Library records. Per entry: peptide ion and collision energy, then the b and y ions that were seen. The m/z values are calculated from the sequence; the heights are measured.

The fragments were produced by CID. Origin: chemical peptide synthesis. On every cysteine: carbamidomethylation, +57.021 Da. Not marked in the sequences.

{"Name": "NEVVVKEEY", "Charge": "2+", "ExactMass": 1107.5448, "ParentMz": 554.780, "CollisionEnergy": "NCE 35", "mass": [182.081,244.093,311.124,334.169,335.200,343.161,383.703,399.721,433.237,440.166,442.230,464.243,497.758,541.298,568.261,667.330,669.393,766.398,798.436,865.467,927.478,994.509], "abundance": [12,41,2,1,1,78,1,1,1,3,34,11,1,16,30,64,3,100,8,70,36,1], "ion": ["y1","b2","y2","y5++","b6++","b3","y6++","b7++","y7++","y3","b4","b8++","y8++","b5","y4","y5","b6","y6","b7","y7","b8","y8"]}

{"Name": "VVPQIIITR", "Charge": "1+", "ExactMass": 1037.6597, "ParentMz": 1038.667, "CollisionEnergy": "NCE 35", "mass": [389.251,424.255,502.335,537.340,615.419,650.424,763.508,840.530,864.555,939.599], "abundance": [12,54,21,75,20,61,25,100,11,5], "ion": ["y3","b4","y4","b5","y5","b6","b7","y7","b8","y8"]}

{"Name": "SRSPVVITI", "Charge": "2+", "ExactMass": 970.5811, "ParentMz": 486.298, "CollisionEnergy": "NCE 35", "mass": [214.616,233.150,244.140,313.685,331.172,346.234,370.227,420.751,428.225,442.782,445.302,527.294,544.370,626.362,641.423,728.455,739.446,840.494], "abundance": [1,39,1,1,1,12,10,100,1,1,3,4,1,24,1,2,65,11], "ion": ["b4++","y2","b2","b6++","b3","y3","b7++","b8++","b4","y8++","y4","b5","y5","b6","y6","y7","b7","b8"]}

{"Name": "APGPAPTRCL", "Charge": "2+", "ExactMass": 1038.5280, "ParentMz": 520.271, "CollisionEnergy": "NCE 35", "mass": [169.097,226.119,292.133,323.171,323.671,359.189,374.709,394.208,407.716,436.226,448.234,454.724,484.753,491.261,549.281,592.309,646.334,717.371,748.410,814.424,871.445,908.441,968.498], "abundance": [5,15,2,16,16,5,1,14,21,51,3,9,100,1,3,1,77,11,3,15,32,1,1], "ion": ["b2","b3","y2","b4","y5++","y6++","b8++","b5","y7++","y8++","y3","b9++","y9++","b6","y4","b7","y5","y6","b8","y7","y8","b9","y9"]}

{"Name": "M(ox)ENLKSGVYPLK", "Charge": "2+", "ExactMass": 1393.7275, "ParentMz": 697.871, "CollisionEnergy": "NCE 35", "mass": [260.197,277.085,357.250,360.173,382.221,388.684,391.128,446.269,502.811,504.212,519.750,520.313,559.832,568.276,619.381,624.818,632.307,676.403,719.339,763.435,776.361,875.429,891.530,1004.614,1038.492,1118.657,1135.545,1247.699,1248.629], "abundance": [4,12,77,1,1,1,25,2,9,41,4,40,37,11,6,7,8,29,8,100,4,24,61,23,81,23,1,3,23], "ion": ["y2","b2","y3","b6++","y7++","b7++","b3","y8++","y9++","b4","b9++","y4","y10++","b10++","y5","b11++","b5","y6","b6","y7","b7","b8","y8","y9","b9","y10","b10","y11","b11"]}

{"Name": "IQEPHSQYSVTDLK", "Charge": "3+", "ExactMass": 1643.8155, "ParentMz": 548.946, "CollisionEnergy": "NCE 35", "mass": [188.116,238.639,242.150,260.197,288.174,303.156,331.690,346.672,371.193,375.224,410.701,468.245,476.271,477.251,492.233,520.767,535.749,575.340,585.283,589.296,605.304,635.807,637.822,662.372,702.344,820.395,825.435,953.494,983.458,1040.526,1070.490,1169.559,1177.585,1274.638], "abundance": [1,1,26,28,6,2,1,2,20,2,6,1,6,3,5,12,4,5,7,40,4,2,100,10,100,2,11,2,2,3,1,1,1,1], "ion": ["y3++","y4++","b2","y2","y5++","b5++","y6++","b6++","b3","y3","b7++","b4","y4","y8++","b8++","y9++","b9++","y5","b10++","y10++","b5","b11++","y11++","y6","y12++","b7","y7","y8","b8","y9","b9","b10","y10","y11"]}

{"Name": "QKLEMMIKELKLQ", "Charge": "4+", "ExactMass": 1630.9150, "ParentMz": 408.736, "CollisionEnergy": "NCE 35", "mass": [129.084,147.076,250.147,251.173,257.161,260.160,291.192,315.668,315.695,334.854,334.872,370.245,378.552,379.742,381.188,388.255,415.563,421.566,436.284,437.730,458.261,459.261,495.956,499.287,501.777,501.804,501.959,566.299,622.841,630.328,630.382,688.388,743.430,758.477,761.368,871.561,874.453,1002.547,1002.602], "abundance": [9,7,3,4,1,19,4,7,7,24,24,8,23,25,13,26,3,2,69,1,4,6,10,6,100,100,100,2,6,17,17,9,4,2,1,1,3,1,1], "ion": ["b2++","y1","b4++","y4++","b2","y2","y7+++","b5++","y5++","b8+++","y8+++","b3","y9+++","y6++","b6++","y3","b10+++","y10+++","y7++","b7++","b11+++","y11+++","b12+++","b4","b8++","y8++","y12+++","b9++","b10++","b5","y5","y11++","b12++","y6","b6","y7","b7","b8","y8"]}

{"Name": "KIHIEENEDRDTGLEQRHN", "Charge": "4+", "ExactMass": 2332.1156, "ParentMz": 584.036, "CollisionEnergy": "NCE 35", "mass": [185.431,190.126,213.614,228.446,242.186,250.810,266.140,270.120,277.643,285.147,288.824,311.190,342.165,357.172,370.180,375.711,379.245,422.214,426.221,427.217,432.732,460.557,490.562,492.329,494.239,513.246,535.255,554.279,554.767,571.591,613.305,621.372,632.818,636.641,670.819,683.322,688.675,690.331,740.855,750.414,769.366,792.362,796.406,825.908,853.427,856.883,864.457,890.429,921.404,954.458,954.475,977.946,993.500,1032.509,1046.476,1069.502,1108.527,1225.603,1264.628,1379.655,1469.673,1480.703,1779.851], "abundance": [1,1,1,1,10,1,1,8,40,3,1,3,8,2,2,4,15,4,14,10,2,5,12,16,5,7,12,62,62,20,23,10,6,8,24,45,13,40,9,16,95,27,6,59,6,24,2,86,100,10,10,89,13,4,2,1,6,1,1,1,1,1,1], "ion": ["y4+++","b3++","y3++","y5+++","b2","b6+++","y6+++","y2","y4++","y7+++","b7+++","b5++","y5++","y9+++","b9+++","b6++","b3","b10+++","y3","y7++","b7++","b11+++","y12+++","b4","b12+++","b13+++","y9++","y4","b9++","y14+++","y10++","b5","b10++","b16+++","y11++","y5","b17+++","b11++","b12++","b6","b13++","y13++","y6","b14++","y7","y14++","b7","b15++","y15++","b16++","y8","y16++","b8","b17++","y17++","y9","b9","y10","b10","b11","y12","b12","b15"]}

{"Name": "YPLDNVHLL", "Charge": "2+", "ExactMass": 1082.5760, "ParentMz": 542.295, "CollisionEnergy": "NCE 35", "mass": [245.186,261.123,298.182,355.695,374.207,382.245,412.237,420.206,460.764,476.748,481.313,489.234,595.356,603.277,702.346,710.383,823.467,839.405,920.520,952.489], "abundance": [11,11,1,1,5,11,6,82,100,98,3,8,9,1,9,20,33,38,9,1], "ion": ["y2","b2","y5++","y6++","b3","y3","y7++","b7++","y8++","b8++","y4","b4","y5","b5","b6","y6","y7","b7","y8","b8"]}

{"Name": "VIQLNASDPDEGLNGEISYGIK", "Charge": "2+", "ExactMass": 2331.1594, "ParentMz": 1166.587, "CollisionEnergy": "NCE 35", "mass": [341.218,454.302,480.282,567.314,568.345,639.382,640.330,680.398,726.414,809.440,841.441,866.462,938.494,939.939,980.505,996.481,1053.521,1060.511,1093.589,1117.053,1150.610,1182.564,1239.585,1279.653,1352.669,1394.680,1466.712,1491.733,1606.760,1652.776,1693.792,1764.829,1765.860,1852.892,1878.872,1991.956], "abundance": [3,3,3,11,3,18,1,5,5,2,28,13,1,2,16,8,6,14,3,2,20,6,1,9,7,2,7,100,23,8,24,11,11,2,13,2], "ion": ["b3","b4","y4","y5","b5","b6","y12++","y6","b7","y7","b8","y8","b9","y18++","y9","y19++","b10","y20++","y10","y21++","y11","b11","b12","y12","b13","y13","b14","y14","y15","b16","y16","y17","b17","b18","y18","y19"]}

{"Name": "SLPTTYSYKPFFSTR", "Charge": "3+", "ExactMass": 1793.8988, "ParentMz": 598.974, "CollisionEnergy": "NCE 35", "mass": [175.119,201.123,276.167,298.176,329.171,363.199,377.698,399.224,441.745,500.271,510.267,521.266,523.277,566.793,643.327,648.325,657.336,663.335,698.848,716.861,749.372,750.367,754.388,760.377,797.899,810.901,854.441,882.483,913.430,1041.525,1285.646], "abundance": [1,4,1,1,1,1,1,1,1,1,1,1,1,2,1,2,1,1,1,1,2,1,1,1,100,1,1,1,1,1,1], "ion": ["y1","b2","y2","b3","y5++","y3","y6++","b4","y7++","b5","y4","b9++","y8++","y9++","b11++","y10++","y5","b6","y11++","b12++","y12++","b7","y6","b13++","y13++","b14++","y14++","y7","b8","b9","b11"]}

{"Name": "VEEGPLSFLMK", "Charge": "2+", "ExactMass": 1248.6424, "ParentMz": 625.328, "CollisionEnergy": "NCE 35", "mass": [229.118,278.153,313.173,358.161,391.237,415.182,418.241,446.752,511.273,512.235,538.306,575.794,625.319,625.338,712.351,738.422,835.475,859.420,892.496,972.504,1021.539,1103.544,1150.581], "abundance": [29,6,1,9,6,7,2,1,16,1,14,8,1,1,4,1,32,2,47,5,100,8,3], "ion": ["b2","y2","y5++","b3","y3","b4","y7++","y8++","y9++","b5","y4","y10++","b6","y5","b7","y6","y7","b8","y8","b9","y9","b10","y10"]}